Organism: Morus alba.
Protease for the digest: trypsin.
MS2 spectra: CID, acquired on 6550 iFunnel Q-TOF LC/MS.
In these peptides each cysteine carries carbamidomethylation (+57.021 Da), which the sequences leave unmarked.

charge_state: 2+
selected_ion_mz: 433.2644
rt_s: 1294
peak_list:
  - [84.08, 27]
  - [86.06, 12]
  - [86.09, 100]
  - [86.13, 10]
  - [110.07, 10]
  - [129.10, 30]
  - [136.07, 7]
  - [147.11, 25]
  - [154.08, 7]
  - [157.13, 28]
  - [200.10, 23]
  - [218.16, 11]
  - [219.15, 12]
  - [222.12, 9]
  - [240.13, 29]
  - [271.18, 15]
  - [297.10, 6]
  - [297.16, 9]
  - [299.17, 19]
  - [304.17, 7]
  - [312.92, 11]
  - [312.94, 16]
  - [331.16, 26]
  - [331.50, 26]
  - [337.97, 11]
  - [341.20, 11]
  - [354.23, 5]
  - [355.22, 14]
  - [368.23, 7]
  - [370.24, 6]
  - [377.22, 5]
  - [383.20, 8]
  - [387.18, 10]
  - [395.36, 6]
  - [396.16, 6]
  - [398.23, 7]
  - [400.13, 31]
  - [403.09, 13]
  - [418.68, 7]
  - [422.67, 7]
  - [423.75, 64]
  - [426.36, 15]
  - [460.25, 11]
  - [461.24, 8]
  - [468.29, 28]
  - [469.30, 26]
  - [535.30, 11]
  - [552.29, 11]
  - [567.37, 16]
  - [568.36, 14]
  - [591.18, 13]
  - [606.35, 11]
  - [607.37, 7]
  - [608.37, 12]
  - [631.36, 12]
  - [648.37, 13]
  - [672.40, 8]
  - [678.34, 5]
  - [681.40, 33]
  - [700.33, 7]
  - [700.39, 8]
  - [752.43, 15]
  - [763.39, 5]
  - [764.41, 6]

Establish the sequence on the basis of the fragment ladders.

Precursor (2+) at m/z 433.2644: neutral mass 864.514 Da.

y ions, from the C-terminus, starting at water plus a proton (19.018):
y1 147.11: +128.09 = K
y? 468.29: +321.18 = a gap, not read here
y? 567.37: +99.08 = V
y? 681.40: +114.03 = N
y? 752.43: +71.03 = A
From the last y ion to the whole peptide (MH+): 113.09 = L/I

b ions in order from the N-terminus, measured from a proton (1.007):
b? 299.17: +298.16 = a gap, not read here
b? 398.23: +99.06 = V
b? 648.37: +250.14 = a mass that would fit H + L/I
From the final b ion to the whole peptide (MH+ minus water): 199.14 = a mass that would fit A + K

Between the cleavages of b 648.37 and y 147.11, by the precursor mass: 71.05 = A

What the steps support is LANV[gap 250.14]AK; they leave the rest open. I and L are not distinguished.

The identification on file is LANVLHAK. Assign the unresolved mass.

The gap of 250.14 is LH, calculated 250.143.
Calculated mass 864.518 Da; observed 864.514 Da.

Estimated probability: 90%
Fragment assignments: 147.11 [y1 +K] | 468.29 [y4 +LHA] | 567.37 [y5 +V] | 681.40 [y6 +N] | 341.20 [y6 2+] | 752.43 [y7 +A] | 299.17 [b3 +LAN] | 398.23 [b4 +V] | 648.37 [b6 +LH] | 129.10 [y1-H2O] | 631.36 [b6-NH3] | 157.13 [a2] | 271.18 [a3] | 84.08 [imm(K-NH3)] | 86.09 [imm(L/I)] | 110.07 [imm(H)]